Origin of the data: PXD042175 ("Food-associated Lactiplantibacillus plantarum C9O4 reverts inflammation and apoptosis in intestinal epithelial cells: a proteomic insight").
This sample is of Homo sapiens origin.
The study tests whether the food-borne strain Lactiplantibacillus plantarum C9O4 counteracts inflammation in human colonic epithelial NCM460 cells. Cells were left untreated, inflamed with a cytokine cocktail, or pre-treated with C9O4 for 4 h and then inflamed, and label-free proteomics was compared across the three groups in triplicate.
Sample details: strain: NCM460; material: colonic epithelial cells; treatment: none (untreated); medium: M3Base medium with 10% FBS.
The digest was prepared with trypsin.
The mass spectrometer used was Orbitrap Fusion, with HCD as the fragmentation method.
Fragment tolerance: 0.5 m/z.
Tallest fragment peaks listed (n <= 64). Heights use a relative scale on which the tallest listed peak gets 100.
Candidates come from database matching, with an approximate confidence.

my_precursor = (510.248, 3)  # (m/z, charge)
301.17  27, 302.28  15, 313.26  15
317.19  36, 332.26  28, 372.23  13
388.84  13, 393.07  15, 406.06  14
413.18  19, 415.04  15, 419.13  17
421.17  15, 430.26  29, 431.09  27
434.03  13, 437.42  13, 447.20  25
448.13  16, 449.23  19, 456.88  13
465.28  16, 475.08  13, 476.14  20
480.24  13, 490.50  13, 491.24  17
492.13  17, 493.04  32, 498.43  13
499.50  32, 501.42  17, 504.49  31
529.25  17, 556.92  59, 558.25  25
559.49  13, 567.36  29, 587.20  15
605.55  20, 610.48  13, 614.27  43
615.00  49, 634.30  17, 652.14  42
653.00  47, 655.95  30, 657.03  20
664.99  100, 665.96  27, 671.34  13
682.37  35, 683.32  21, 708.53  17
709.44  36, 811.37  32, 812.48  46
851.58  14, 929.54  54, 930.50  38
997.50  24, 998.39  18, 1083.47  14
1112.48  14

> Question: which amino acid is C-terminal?
Lysine, i.e. K.

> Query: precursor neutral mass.
From (m/z − 1.00728) × 3 we get 1527.722 Da.

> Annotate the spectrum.
- y7++, 393.07
- y3+, 413.18
- b3+, 415.04
- y9++, 493.04
- precursor-H2O+++, 504.49
- y11++, 614.27

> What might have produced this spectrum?
WDLEISLDSGHEK [very high, 99%]